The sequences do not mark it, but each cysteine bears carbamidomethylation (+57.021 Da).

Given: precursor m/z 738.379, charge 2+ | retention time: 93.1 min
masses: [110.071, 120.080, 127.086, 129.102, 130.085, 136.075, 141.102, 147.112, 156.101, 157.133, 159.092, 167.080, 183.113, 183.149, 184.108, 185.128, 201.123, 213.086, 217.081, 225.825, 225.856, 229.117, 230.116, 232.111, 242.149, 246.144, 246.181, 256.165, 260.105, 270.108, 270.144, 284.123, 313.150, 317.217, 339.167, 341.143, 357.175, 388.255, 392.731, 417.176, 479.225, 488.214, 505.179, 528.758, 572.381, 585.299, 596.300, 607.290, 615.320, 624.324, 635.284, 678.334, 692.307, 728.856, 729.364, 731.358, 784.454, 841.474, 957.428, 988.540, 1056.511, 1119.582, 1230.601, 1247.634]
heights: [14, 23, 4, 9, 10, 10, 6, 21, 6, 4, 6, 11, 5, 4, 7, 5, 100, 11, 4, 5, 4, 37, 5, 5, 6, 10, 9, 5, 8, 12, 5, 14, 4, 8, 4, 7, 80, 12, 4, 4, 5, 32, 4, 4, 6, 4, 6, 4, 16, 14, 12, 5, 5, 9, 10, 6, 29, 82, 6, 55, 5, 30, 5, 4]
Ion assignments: y1 +K = 147.112, y2 +V = 246.181, y3 +A = 317.217, y4 +A = 388.255, y8 = 784.454, y8^2 = 392.731, y9 +G = 841.474, y10 +F = 988.540, y11 +M = 1119.582, y12 +Q = 1247.634, y12^2 = 624.324, b2 +DI = 229.117, b3 +Q = 357.175, b4 +M = 488.214, b5 +F = 635.284, b6 +G = 692.307, y1-H2O = 129.102, y1-NH3 = 130.085, y12-H2O^2 = 615.320, b3-H2O = 339.167, a2 = 201.123, a5 = 607.290, AL-CO internal = 157.133, AL internal = 185.128, PD internal = 213.086, QM-CO internal = 232.111, IQ internal = 242.149, ALA internal = 256.165, QM internal = 260.105, GPD internal = 270.108, PDA internal = 284.123, GPDA internal = 341.143, FGPD internal = 417.176, immonium F = 120.080
Hits: {"DIQMFGPDALAAVK": "firm"}
Modified residues: none; Chemical formula: C66H106N16O20S; Source protein: AT-rich interactive domain-containing protein 2 (ARID2, Q68CP9); Organism: Homo sapiens; Neutral mass: 1474.743 Da; Cleavage: one end was not made by the enzyme

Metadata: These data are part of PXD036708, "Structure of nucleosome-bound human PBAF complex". This sample is of Homo sapiens origin. Recorded for this sample: strain: Expi293F; material: purified recombinant PBAF complex bound to acetylated nucleosome; treatment: DSS cross-linking with ADP-BeF3. The proteins underwent trypsin digestion. How were the spectra acquired? On Q Exactive, using HCD.